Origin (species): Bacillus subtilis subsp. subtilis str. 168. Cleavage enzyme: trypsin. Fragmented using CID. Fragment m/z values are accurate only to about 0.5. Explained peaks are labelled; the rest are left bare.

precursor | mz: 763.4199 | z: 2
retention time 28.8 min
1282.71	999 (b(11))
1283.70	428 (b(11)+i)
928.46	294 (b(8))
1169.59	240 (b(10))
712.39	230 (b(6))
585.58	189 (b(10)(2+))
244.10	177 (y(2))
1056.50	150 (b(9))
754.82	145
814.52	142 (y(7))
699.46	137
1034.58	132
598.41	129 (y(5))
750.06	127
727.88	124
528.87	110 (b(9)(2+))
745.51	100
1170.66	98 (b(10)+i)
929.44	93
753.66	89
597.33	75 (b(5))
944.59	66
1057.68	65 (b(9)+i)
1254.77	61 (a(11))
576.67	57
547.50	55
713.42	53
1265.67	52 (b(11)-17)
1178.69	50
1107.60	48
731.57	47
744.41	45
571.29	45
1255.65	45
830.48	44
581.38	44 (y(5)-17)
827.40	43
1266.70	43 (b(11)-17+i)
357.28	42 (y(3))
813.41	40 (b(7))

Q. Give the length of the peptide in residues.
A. 13 residues long.

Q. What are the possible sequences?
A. NRINVDTDQIIPK 99%